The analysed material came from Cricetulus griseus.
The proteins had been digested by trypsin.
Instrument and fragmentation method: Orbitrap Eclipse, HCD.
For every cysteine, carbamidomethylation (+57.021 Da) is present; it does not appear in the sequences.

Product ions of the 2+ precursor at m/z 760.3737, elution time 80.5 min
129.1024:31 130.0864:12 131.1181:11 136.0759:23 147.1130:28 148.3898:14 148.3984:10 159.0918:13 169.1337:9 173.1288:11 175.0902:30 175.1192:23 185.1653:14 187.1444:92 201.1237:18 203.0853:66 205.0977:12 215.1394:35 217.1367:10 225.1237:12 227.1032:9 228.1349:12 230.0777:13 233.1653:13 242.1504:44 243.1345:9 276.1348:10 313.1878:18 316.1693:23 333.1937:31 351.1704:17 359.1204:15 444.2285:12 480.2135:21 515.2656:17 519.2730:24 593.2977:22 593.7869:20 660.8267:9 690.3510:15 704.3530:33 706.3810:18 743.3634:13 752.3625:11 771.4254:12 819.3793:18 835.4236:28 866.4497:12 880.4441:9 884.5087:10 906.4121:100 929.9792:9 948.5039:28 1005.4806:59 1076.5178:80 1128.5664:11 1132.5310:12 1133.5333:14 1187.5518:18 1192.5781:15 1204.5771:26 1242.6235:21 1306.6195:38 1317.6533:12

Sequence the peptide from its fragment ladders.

The precursor ion at m/z 760.3737 carries charge 2+, so its neutral mass is 1518.733 Da.

For the y series, read from the C-terminus and start from water plus a proton (19.018):
y1 147.1130: +128.0952 = K
y2 333.1937: +186.0807 = W
y3 519.2730: +186.0793 = W
y5 704.3530: +185.0800 = possibly A + N, or G + Q (order not shown)
y6 819.3793: +115.0263 = D
y7 906.4121: +87.0328 = S
y8 1005.4806: +99.0685 = V
y9 1076.5178: +71.0372 = A
y10 1204.5771: +128.0593 = Q
y11 1317.6533: +113.0762 = L/I
From the last y ion to the intact peptide (MH+): 202.09 = possibly A + M, or T + T (order not shown)

From the N-terminus, the b series, with one proton (1.007) as its origin:
b2 203.0853: +202.0780 = possibly A + M, or D + S, or T + T (order not shown)
b3 316.1693: +113.0840 = L/I
b4 444.2285: +128.0592 = Q
b5 515.2656: +71.0371 = A
b? 1187.5518: +672.2862 = an unresolved gap
Going from the last b ion to the whole peptide (MH+ minus water): 314.18 = possibly K + W (order not shown)

Reading, N- to C-terminus: [202.0780]LQAVSD[185.0800]WWK (unresolved stretches are given as masses). L stands for leucine or isoleucine, which have the same mass.

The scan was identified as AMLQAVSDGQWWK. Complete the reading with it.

Gap 202.0780 -> AM (202.078)
Gap 185.0800 -> GQ (185.080)
Its calculated mass is 1518.729 Da, and the precursor gives 1518.733.

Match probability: 0.99
Peak labels: y1-H2O 129.1024, y1-NH3 130.0864, y1 147.1130, imm W 159.0918, a2 175.0902, b2 203.0853, internal LQ 242.1504, internal LQA 313.1878, b3 316.1693, y2 333.1937, b4 444.2285, b5 515.2656, y3 519.2730, y10-H2O(2+) 593.7869, y5 704.3530, y6 819.3793, y7 906.4121, y8 1005.4806, y9 1076.5178, b11 1187.5518, y10 1204.5771, y11 1317.6533
Apparently also in the isolation window: TLNDELEIIEGM[+15.9949]K (2+, m/z 760.88): b2 215.1394, y3 351.1704, y4 480.2135, y5 593.2977, y6 706.3810, y7 835.4236, y8 948.5039, y10 1192.5781, y11 1306.6195